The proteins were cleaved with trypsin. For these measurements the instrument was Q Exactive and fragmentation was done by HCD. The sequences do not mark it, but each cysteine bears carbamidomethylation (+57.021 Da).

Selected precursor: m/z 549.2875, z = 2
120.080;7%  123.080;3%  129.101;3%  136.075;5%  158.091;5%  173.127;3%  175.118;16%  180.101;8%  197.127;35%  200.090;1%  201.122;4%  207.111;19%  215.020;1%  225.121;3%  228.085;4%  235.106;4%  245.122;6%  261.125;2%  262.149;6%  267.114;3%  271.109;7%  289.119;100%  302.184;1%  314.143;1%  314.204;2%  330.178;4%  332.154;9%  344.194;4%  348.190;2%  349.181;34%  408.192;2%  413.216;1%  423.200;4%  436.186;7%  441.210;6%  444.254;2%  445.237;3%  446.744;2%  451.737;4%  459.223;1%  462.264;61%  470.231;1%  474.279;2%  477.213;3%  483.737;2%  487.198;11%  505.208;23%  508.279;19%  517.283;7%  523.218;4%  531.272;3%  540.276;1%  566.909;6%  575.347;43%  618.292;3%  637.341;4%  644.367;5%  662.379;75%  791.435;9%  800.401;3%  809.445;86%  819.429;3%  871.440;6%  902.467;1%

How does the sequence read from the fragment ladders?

In neutral form, the 2+ precursor at m/z 549.2875 has a mass of 1096.560 Da.

y series, reading in from the C-terminus, initial value water plus a proton (19.018):
y1 175.118: +156.100 = R
y2 262.149: +87.031 = S
y3 349.181: +87.032 = S
y4 462.264: +113.083 = L/I
y5 575.347: +113.083 = L/I
y6 662.379: +87.032 = S
y7 809.445: +147.066 = F
Step from the last y ion to MH+: 288.12 = tentatively C(+57.02) + K, order unknown

b series (read from the N-terminus; start 1.007, a proton):
b2 289.119: +288.112 = tentatively C(+57.02) + K, order unknown
b3 436.186: +147.067 = F
b4 523.218: +87.032 = S

Combined: [288.112 Da]FSLLSSR. These steps give only the mass of each gap. Leu and Ile weigh the same, so both are written L.

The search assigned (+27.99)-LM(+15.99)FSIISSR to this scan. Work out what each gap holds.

(+27.99)-LM(+15.99) accounts for the 288.112 gap (calc. 288.114).
The peptide's calculated mass is 1096.559 Da.

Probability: 90%
Fragment matches: imm. F at 120.08, y1-NH3 at 158.09, int(SI-CO) at 173.13, y1 at 175.12, int(SI) at 201.12, int(FS-CO) at 207.11, b2-CH4SO at 225.12, int(FS) at 235.11, y2-NH3 at 245.12, a2 at 261.13, y2 at 262.15, b2-H2O at 271.11, b2 at 289.12, int(SII) at 314.20, int(FSI-H2O) at 330.18, y3-NH3 at 332.15, int(FSI) at 348.19, y3 at 349.18, a3 at 408.19, b3 at 436.19, y4-H2O at 444.25, y4-NH3 at 445.24, b4-CH4SO at 459.22, y4 at 462.26, y8-NH3(2+) at 470.23, b4-H2O at 505.21, parent-CH4SO(2+) at 517.28, b4 at 523.22, parent-H2O(2+) at 540.28, y5 at 575.35, b5-H2O at 618.29, y6-H2O at 644.37, y6 at 662.38, y7-H2O at 791.44, y7 at 809.45